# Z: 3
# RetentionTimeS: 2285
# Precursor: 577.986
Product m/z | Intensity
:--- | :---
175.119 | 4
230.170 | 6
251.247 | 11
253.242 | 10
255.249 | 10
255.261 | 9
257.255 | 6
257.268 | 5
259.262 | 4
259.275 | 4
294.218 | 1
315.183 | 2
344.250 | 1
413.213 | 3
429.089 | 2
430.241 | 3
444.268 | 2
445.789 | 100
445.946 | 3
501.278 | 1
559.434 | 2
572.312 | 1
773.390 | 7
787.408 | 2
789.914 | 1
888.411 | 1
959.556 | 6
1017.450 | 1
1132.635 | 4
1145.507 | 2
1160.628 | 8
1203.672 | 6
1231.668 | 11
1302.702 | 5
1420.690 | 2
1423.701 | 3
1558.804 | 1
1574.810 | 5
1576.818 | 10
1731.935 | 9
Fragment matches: y1 +R = 175.12 | y4 +PSA = 430.24 | y5 +A = 501.28 | y6 +A = 572.31 | y9 +GGS = 773.39 | y10 +D = 888.41 | y11 +E = 1017.45 | y12 +Q = 1145.51 | b1^2+ +[+229.1629]-K[+229.1629] = 294.22 | b4 +QED = 959.56 | b7 +GGS = 1160.63 | b8 +A = 1231.67 | b9 +A = 1302.70 | y4-NH3 = 413.21 | a1 = 559.43 | a7 = 1132.64 | a8 = 1203.67 | precursor = 1731.94 | whole tag = 230.17
Interpretation: [+229.1629]-K[+229.1629]QEDGGSAAPSAR (very strong)
Calculated monoisotopic mass: 1730.9317 Da
Matched intensity: 30%
Backbone bonds with an ion: 8 of 12
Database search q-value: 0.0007
Neutral mass: 1730.936 Da
Termini: one end was not made by the enzyme
Order taken from the database: G5-S7, P10-A12

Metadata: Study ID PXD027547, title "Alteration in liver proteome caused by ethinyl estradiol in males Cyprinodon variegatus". Organism of origin: Cyprinodon variegatus. Sample details: run type: fraction series; material: liver; sex: male; TMT mix: 5 ethinyl estradiol 100 ng/L pools and 5 solvent control (DMSO) pools; time: 7 days exposure. Proteins were cut into peptides with trypsin. The mass spectrometer was LTQ Orbitrap Elite.